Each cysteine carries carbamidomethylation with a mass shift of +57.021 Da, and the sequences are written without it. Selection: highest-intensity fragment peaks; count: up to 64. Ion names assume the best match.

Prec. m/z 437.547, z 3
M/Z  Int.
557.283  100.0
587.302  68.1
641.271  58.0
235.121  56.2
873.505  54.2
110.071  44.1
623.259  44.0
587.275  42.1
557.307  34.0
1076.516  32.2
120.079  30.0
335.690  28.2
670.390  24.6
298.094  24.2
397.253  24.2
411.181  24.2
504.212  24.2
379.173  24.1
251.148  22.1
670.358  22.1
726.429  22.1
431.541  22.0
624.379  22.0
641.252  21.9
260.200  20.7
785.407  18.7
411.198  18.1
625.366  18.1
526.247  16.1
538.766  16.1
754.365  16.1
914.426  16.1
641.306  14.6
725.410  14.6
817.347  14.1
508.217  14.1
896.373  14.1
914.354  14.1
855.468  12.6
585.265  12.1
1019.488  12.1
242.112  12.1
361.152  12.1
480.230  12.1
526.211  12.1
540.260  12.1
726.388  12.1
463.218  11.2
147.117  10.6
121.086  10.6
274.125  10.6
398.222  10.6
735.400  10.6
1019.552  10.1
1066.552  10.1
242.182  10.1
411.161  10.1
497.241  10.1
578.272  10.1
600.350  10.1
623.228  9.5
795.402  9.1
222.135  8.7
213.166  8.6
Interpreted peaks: y4 = 557.283, b6 = 641.271, b2 = 235.121, imm H = 110.071, b6-H2O = 623.259, y9 = 1076.516, imm F = 120.079, y5^2 = 335.690, y3 = 397.253, ICH internal = 411.181, PGSFD internal = 504.212, b4 = 379.173, y5 = 670.358, precursor-H2O^3 = 431.541, y2 = 260.200, y6 = 785.407, b5 = 526.247, y9^2 = 538.766, b7 = 754.365, b8-H2O = 896.373, y8 = 1019.488, DICH internal = 526.211, y4-NH3 = 540.260, SFDI internal = 463.218, b3-H2O = 274.125
Best hit: HPGSFDICHIK (confidence 99%)
Modifications: only the fixed ones
Calculated mass: 1309.6237 Da
Share of listed intensity explained: 50%
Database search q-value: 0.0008
Neutral mass: 1309.619 Da

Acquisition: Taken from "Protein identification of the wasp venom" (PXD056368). Recorded for this sample: organism: Vespa mandarinia; material: venom sac (female wasp); extract: acetone-precipitated protein, SDS-PAGE in-gel tryptic digest. The sample was digested using trypsin. Instrument: TripleTOF 5600+.